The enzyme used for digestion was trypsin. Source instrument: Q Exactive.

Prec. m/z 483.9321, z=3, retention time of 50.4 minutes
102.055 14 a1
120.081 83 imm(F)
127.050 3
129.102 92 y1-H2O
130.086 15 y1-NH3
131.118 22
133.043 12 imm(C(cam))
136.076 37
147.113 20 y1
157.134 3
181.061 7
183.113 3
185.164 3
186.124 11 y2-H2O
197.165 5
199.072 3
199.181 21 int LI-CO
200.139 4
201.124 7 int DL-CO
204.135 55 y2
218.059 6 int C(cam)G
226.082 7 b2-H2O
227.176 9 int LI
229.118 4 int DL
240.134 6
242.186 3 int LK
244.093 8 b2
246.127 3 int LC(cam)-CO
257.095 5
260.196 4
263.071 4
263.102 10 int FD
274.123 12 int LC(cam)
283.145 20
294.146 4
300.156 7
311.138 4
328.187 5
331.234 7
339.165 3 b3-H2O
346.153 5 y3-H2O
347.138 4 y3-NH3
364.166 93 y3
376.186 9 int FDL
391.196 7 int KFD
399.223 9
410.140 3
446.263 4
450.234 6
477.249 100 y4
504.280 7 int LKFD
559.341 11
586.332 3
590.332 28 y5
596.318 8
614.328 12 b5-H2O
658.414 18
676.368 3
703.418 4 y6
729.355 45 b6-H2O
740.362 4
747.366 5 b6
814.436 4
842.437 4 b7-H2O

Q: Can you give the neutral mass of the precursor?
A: It is 1448.774 Da, since (m/z − 1.00728) × 3 gives that value.

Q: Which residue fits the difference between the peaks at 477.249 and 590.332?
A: Here the gap is 113.083, a match for leucine or isoleucine (L/I) with its residue mass of 113.084.

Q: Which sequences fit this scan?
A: ENLKFDLILC(cam)GK
Estimated confidence: secure

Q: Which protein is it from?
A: Electron transfer flavoproteinalpha/beta-subunit (TPE_1252, S5ZMC3, Treponema pedis), residues 112 to 123.

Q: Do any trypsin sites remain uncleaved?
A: 1 altogether: after K4.

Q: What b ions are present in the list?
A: b2 and b6.